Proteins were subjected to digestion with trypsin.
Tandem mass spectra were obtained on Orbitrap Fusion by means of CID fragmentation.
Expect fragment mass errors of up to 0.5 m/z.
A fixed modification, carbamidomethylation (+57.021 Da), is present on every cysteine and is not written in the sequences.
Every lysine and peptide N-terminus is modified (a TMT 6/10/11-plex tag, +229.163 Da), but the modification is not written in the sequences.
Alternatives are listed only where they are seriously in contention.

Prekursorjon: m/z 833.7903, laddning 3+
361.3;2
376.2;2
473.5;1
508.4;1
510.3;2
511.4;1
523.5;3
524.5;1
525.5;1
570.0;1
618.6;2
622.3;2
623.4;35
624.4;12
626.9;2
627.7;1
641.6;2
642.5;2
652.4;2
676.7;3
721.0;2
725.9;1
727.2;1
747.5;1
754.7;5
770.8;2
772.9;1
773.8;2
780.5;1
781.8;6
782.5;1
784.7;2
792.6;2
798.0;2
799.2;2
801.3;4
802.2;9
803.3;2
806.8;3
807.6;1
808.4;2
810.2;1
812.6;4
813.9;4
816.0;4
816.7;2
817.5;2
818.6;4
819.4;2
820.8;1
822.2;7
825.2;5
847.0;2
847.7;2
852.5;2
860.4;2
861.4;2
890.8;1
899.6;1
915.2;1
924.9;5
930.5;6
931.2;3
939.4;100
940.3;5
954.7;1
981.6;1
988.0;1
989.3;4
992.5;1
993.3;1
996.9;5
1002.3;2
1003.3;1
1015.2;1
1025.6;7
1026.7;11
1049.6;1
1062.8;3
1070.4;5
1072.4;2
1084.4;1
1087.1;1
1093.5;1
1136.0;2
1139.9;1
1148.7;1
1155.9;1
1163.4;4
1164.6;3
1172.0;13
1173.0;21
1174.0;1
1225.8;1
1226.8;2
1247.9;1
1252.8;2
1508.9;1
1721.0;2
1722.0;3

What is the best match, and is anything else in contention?
#1 MFDPSGQGVVNKEEFK (prob. 99%)

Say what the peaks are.
* 361.3 = b1
* 376.2 = y1
* 523.5 = y2
* 524.5 = y2 13C
* 623.4 = b3
* 626.9 = y6^2
* 676.7 = y7^2
* 754.7 = y9^2
* 818.6 = y10^2
* 939.4 = y13^2
* 989.3 = b14^2
* 1062.8 = b15^2
* 1070.4 = y15^2
* 1252.8 = y6